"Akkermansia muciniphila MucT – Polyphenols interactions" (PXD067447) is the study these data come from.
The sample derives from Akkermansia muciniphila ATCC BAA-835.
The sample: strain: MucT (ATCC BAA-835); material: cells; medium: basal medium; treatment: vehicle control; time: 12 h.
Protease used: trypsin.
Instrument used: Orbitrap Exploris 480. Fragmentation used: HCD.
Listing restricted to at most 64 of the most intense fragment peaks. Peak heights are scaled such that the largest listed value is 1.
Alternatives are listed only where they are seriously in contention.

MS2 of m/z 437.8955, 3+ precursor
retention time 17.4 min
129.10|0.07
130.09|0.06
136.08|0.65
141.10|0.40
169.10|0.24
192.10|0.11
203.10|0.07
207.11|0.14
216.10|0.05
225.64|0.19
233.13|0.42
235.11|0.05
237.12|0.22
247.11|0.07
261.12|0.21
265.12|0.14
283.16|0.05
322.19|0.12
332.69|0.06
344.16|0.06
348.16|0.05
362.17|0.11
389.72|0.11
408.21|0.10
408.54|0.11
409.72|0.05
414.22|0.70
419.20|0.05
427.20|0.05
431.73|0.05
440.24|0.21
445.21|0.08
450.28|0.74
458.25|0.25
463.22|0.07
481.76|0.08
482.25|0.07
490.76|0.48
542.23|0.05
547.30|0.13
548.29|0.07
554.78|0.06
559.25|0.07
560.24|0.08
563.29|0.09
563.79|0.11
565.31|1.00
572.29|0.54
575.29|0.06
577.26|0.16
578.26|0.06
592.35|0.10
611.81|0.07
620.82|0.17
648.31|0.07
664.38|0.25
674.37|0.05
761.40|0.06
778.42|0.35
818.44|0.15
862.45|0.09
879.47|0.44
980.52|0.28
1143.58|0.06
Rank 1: APYTTNVDFRK (confident)
Modified residues: none; Formula: C59H90N16O18; Monoisotopic mass: 1310.6619 Da; Precursor mass error: +2.1 ppm; Backbone bonds with an ion: 8 of 10; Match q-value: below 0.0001; Protein's organism: Akkermansia muciniphila; Residues whose order the peaks leave open: F9-K11
Assignments: 450.28 (y3) | 225.64 (y3++) | 565.31 (y4) | 283.16 (y4++) | 664.38 (y5) | 332.69 (y5++) | 778.42 (y6) | 389.72 (y6++) | 879.47 (y7) | 440.24 (y7++) | 980.52 (y8) | 490.76 (y8++) | 1143.58 (y9) | 572.29 (y9++) | 620.82 (y10++) | 414.22 (y10+++) | 169.10 (b2) | 129.10 (y1-H2O) | 130.09 (y1-NH3) | 547.30 (y4-H2O) | 548.29 (y4-NH3) | 761.40 (y6-NH3) | 862.45 (y7-NH3) | 431.73 (y7-NH3++) | 481.76 (y8-H2O++) | 482.25 (y8-NH3++) | 563.29 (y9-H2O++) | 563.79 (y9-NH3++) | 611.81 (y10-H2O++) | 141.10 (a2) | 203.10 (int(TT)) | 216.10 (int(TN)) | 233.13 (int(PY-CO)) | 237.12 (int(YT-CO)) | 247.11 (int(YT-H2O)) | 261.12 (int(PY)) | 265.12 (int(YT)) | 344.16 (int(PYT-H2O)) | 362.17 (int(PYT)) | 419.20 (int(DFR)) | 463.22 (int(PYTT)) | 577.26 (int(PYTTN)) | 136.08 (immonium Y)